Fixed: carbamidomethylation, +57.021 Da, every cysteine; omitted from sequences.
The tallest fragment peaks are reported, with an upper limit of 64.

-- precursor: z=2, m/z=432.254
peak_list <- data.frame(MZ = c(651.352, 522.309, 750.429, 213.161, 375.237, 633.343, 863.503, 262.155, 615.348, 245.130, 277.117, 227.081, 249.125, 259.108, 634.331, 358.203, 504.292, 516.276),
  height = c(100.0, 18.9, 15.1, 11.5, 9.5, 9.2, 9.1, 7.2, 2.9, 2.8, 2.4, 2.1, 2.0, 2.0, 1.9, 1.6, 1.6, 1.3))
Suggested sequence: LVEFLSR 99%
Share of listed intensity explained: 94%
Bonds covered: 5 of 6
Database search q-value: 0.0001
Residues whose order the peaks leave open: S6-R7
Peaks accounted for: 262.16 (y2), 375.24 (y3), 522.31 (y4), 651.35 (y5), 750.43 (y6), 213.16 (b2), 245.13 (y2-NH3), 358.20 (y3-NH3), 504.29 (y4-H2O), 633.34 (y5-H2O), 634.33 (y5-NH3), 863.50 (prec)

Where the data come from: Derived from Xenopus laevis. Sample conditions: material: chromatin immunoprecipitate from sperm nuclei replicated in egg extract; extract: formaldehyde cross-linked chromatin immunoprecipitation, in-gel tryptic digest. Peptides were produced with trypsin as the protease. Instrument used: TripleTOF 4600.